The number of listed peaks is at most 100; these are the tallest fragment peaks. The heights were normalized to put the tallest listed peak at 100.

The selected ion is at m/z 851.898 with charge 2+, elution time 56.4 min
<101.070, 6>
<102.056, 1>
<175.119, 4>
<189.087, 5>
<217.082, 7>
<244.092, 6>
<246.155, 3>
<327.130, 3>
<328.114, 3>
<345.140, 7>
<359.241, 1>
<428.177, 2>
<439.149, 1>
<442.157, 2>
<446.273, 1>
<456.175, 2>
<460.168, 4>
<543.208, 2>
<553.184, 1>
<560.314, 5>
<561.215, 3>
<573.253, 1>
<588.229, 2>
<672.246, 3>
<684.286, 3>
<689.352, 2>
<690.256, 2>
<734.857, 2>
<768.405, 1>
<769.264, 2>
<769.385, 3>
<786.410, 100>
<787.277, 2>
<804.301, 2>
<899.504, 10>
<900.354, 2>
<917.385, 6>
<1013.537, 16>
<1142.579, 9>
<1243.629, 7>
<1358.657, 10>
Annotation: y1 at 175.12, y2 at 246.16, y3 at 359.24, y4 at 446.27, y5 at 560.31, y6 at 689.35, y7 at 786.41, y8 at 899.50, y9 at 1013.54, y10 at 1142.58, y11 at 1243.63, y12 at 1358.66, b2 at 217.08, b3 at 345.14, b4 at 460.17, b5 at 561.22, b6 at 690.26, b7 at 804.30, b8 at 917.39, y7-H2O at 768.41, y7-NH3 at 769.39, y13-H2O++ at 734.86, b3-H2O at 327.13, b3-NH3 at 328.11, b4-H2O at 442.16, b5-H2O at 543.21, b6-H2O at 672.25, b7-NH3 at 787.28, b8-NH3 at 900.35, a2 at 189.09, int QD at 244.09, int PENS at 428.18, imm Q at 101.07, imm E at 102.06
Best match: SEQDTENIPENSLAR (confidence 99%)
Mods: none
Formula: C68H111N21O30
Share of listed intensity explained: 95%
Order not shown by the fragments: S1-E2

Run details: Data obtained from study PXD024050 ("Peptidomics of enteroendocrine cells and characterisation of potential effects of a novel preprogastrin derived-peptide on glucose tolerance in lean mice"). The sample was prepared from Mus musculus. Take into account that no protease digestion was applied to these peptides. Run on Q Exactive.